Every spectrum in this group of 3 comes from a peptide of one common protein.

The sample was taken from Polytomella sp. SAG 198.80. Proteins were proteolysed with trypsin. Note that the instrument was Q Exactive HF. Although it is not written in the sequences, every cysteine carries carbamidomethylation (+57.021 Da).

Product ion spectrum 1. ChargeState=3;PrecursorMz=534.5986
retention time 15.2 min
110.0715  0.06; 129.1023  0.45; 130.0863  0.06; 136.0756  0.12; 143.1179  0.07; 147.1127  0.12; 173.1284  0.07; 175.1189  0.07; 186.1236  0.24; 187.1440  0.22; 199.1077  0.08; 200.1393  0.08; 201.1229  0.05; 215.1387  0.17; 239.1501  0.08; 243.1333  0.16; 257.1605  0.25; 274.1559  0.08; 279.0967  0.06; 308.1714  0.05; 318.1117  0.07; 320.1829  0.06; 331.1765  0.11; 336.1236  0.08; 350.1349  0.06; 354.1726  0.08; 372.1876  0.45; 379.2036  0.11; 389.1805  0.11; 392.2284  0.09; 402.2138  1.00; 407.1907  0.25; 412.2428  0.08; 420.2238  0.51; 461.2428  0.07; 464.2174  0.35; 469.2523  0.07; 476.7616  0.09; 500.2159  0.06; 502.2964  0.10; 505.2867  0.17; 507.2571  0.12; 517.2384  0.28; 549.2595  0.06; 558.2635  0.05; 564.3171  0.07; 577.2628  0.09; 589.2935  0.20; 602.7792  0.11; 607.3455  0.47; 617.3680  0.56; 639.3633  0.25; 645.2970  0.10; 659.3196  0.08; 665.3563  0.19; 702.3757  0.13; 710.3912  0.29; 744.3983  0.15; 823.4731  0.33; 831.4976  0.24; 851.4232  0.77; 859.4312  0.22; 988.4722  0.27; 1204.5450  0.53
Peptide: VANLDTEDHPSYLK
Estimated confidence: 0.99
Lower-ranked matches: nothing close
Fragment annotation: 147.1127 y1, 607.3455 y5, 744.3983 y6, 859.4312 y7, 988.4722 y8, 1204.5450 y10, 602.7792 y10^2+, 659.3196 y11^2+, 129.1023 y1-18, 130.0863 y1-17, 143.1179 a2, 257.1605 a3, 461.2428 int(PSYL), 110.0715 imm. H, 136.0756 imm. Y

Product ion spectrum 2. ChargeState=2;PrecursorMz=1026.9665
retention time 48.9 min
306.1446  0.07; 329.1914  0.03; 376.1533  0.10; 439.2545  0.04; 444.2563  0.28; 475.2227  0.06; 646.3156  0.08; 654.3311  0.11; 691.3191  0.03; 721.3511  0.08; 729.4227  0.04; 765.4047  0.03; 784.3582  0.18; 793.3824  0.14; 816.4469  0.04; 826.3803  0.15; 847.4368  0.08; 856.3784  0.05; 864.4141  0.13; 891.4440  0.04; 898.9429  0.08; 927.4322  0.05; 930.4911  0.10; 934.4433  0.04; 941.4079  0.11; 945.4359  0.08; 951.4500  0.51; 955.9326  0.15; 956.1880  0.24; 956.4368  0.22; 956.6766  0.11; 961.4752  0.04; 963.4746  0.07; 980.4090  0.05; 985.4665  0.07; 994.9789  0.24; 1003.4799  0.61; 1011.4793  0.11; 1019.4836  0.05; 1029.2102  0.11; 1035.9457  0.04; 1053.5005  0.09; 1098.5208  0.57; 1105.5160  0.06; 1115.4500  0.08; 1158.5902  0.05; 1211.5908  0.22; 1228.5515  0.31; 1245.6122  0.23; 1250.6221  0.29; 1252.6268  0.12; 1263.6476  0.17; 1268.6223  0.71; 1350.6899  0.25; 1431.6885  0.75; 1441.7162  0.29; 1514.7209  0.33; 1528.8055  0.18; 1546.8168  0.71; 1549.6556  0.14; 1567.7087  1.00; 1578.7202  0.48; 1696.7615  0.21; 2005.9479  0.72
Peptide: VM[Oxidation]EVM[Oxidation]YGLFSAFSDPATR
Estimated confidence: 0.90
Lower-ranked matches: nothing close
Fragment annotation: 444.2563 y4, 646.3156 y6, 793.3824 y7, 864.4141 y8, 951.4500 y9, 1098.5208 y10, 1211.5908 y11, 1268.6223 y12, 1431.6885 y13, 1578.7202 y14, 376.1533 b3, 475.2227 b4, 329.1914 y3-18, 1250.6221 y12-18, 1514.7209 y14-64, 994.9789 precursor-64^2+, 306.1446 int(FSA)

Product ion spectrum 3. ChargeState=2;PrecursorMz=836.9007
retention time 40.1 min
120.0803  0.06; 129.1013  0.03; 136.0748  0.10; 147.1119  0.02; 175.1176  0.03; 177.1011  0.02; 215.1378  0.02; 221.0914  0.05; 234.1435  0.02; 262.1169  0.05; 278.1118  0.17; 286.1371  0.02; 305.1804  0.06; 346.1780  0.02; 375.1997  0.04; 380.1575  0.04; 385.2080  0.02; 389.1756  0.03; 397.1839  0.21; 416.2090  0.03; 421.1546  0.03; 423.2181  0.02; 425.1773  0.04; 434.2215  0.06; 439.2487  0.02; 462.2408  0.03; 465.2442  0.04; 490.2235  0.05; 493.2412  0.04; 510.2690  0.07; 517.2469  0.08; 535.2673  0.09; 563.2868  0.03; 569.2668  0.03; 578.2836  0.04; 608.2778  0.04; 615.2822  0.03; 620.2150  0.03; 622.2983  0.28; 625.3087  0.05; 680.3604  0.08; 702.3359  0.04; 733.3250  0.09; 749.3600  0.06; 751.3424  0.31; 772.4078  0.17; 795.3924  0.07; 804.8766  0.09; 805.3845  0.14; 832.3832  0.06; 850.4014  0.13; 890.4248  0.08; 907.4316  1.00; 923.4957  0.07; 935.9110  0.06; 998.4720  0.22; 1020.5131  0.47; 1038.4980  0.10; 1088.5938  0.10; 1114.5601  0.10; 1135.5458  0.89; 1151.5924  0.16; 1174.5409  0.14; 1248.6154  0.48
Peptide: YGGFLDLGVESTEASK
Estimated confidence: 0.99
Lower-ranked matches: nothing close
Fragment annotation: 147.1119 y1, 234.1435 y2, 305.1804 y3, 434.2215 y4, 535.2673 y5, 622.2983 y6, 751.3424 y7, 907.4316 y9, 1020.5131 y10, 1135.5458 y11, 1248.6154 y12, 221.0914 b2, 278.1118 b3, 425.1773 b4, 129.1013 y1-18, 416.2090 y4-18, 733.3250 y7-18, 805.3845 b8-18, 397.1839 a4, 262.1169 int(GGF), 286.1371 int(DLG), 375.1997 int(GGFL), 385.2080 int(DLGV), 120.0803 imm. F, 136.0748 imm. Y

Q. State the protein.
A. CRAL-TRIO domain-containing protein (PPAR00522_LOCUS21386, A0A7S0VKZ0, Polytomella parva).

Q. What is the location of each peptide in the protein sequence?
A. VANLDTEDHPSYLK (99-112), VMEVMYGLFSAFSDPATR (221-238), YGGFLDLGVESTEASK (266-281).

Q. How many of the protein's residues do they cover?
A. 11% of the protein: 48 of 421 residues.